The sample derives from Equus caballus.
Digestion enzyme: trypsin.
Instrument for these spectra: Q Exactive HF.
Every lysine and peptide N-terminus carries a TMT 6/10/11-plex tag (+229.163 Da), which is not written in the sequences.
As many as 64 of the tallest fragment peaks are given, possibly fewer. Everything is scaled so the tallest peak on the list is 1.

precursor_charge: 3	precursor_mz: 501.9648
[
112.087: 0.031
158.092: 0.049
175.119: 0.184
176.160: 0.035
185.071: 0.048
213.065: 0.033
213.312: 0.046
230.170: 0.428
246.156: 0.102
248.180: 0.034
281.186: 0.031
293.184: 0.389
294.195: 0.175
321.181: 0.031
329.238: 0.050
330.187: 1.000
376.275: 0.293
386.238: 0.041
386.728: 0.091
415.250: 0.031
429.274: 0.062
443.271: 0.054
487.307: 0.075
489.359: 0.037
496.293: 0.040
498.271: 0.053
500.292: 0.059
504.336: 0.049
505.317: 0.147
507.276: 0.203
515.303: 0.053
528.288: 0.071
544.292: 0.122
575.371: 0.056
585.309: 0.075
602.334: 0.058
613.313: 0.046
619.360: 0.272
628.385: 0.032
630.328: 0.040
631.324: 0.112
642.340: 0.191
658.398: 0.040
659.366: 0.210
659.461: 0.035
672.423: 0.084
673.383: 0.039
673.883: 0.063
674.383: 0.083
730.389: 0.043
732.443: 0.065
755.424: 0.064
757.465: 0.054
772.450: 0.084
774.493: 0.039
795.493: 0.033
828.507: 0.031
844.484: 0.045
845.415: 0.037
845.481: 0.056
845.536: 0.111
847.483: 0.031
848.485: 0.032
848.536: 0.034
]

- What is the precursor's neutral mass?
  1502.873 Da, the result of (m/z minus 1.00728) times 3.

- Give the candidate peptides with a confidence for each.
  RASDILNEK
ID confidence: firm

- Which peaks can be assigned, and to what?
  376.275	y1 +K
505.317	y2 +E
619.360	y3 +N
732.443	y4 +L
845.536	y5 +I
659.366	b4
330.187	b4 2+
772.450	b5 +I
386.728	b5 2+
443.271	b6 2+ +L
500.292	b7 2+ +N
487.307	y2-H2O
602.334	y3-NH3
828.507	y5-NH3
642.340	b4-NH3
321.181	b4-H2O 2+
755.424	b5-NH3
496.293	p-NH3 3+
112.087	immonium R-NH3
230.170	intact tag